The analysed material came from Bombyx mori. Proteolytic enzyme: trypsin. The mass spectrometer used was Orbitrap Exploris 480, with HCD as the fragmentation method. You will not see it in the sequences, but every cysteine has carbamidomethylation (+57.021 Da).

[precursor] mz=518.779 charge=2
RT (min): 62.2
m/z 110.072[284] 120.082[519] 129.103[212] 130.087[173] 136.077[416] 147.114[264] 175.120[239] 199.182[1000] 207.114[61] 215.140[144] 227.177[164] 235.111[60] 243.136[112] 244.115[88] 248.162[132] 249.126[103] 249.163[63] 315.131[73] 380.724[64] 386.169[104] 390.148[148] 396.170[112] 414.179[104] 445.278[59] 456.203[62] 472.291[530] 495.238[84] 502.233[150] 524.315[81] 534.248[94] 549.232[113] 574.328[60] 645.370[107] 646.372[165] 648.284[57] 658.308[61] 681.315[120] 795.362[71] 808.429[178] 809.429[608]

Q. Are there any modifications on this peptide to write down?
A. None.

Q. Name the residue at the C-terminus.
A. Lysine [K].

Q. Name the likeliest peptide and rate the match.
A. EFHVYLTK
Posterior probability: 0.99

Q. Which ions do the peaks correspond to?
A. 120.082 -> imm. F | 136.077 -> imm. Y | 110.072 -> imm. H | 147.114 -> y1 | 129.103 -> y1-H2O | 130.087 -> y1-NH3 | 248.162 -> y2 | 396.170 -> b3-H2O | 414.179 -> b3 | 249.126 -> a2 | 495.238 -> b4-H2O | 524.315 -> y4 | 380.724 -> y6^2 | 658.308 -> b5-H2O